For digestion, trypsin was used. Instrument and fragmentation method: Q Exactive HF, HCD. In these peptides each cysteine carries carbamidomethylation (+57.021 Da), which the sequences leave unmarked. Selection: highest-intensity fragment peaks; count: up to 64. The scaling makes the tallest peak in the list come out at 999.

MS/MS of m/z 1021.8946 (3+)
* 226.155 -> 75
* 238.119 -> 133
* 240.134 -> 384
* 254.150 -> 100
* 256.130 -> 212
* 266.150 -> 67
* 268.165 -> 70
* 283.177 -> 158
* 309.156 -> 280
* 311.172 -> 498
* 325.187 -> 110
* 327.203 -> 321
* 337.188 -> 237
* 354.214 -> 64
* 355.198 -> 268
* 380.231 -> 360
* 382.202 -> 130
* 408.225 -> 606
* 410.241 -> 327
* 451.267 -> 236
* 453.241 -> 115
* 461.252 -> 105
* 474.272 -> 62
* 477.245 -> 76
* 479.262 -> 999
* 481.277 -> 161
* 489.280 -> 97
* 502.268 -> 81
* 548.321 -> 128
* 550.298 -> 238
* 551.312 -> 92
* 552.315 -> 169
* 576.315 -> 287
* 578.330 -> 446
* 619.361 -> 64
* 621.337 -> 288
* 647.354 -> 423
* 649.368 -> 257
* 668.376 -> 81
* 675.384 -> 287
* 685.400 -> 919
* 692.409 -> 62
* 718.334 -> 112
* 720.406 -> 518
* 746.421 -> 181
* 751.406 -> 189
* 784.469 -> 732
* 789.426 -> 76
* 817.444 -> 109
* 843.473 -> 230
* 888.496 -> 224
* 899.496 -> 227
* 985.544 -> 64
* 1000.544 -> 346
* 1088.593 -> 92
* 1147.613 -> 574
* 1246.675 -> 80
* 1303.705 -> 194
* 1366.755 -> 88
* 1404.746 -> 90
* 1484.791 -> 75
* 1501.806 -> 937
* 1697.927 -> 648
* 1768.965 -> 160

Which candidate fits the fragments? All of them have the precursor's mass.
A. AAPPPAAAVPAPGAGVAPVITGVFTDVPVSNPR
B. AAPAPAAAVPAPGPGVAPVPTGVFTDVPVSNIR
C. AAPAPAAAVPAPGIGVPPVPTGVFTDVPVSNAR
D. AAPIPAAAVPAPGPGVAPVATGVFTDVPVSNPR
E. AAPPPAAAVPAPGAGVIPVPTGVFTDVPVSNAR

Final answer: B, AAPAPAAAVPAPGPGVAPVPTGVFTDVPVSNIR. Ion matches (b and y): 11 for A, 24 for B, 11 for C, 1 for D and 7 for E.

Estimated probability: 99%
Assigned peaks: 238.119 internal-PTG-H2O, 240.134 b3, 254.150 internal-PGV, 256.130 internal-PTG, 266.150 internal-PAP, 268.165 internal-AVP, 283.177 a4, 309.156 internal-PGPG, 311.172 b4, 325.187 internal-PGVA, 337.188 internal-APAP, 355.198 internal-VPTG, 380.231 a5, 408.225 b5, 410.241 internal-PAAAV, 451.267 a6, 461.252 b6-H2O, 477.245 internal-PAPGPG, 479.262 b6, 489.280 y4, 502.268 internal-PTGVF, 550.298 b7, 621.337 b8, 668.376 y6-NH3, 685.400 y6, 692.409 a9, 720.406 b9, 751.406 y14 2+, 784.469 y7, 888.496 b11, 899.496 y8, 985.544 b12, 1000.544 y9, 1088.593 y22 2+, 1147.613 y10, 1246.675 y11, 1303.705 y12, 1366.755 b17, 1404.746 y13, 1501.806 y14, 1697.927 y16, 1768.965 y17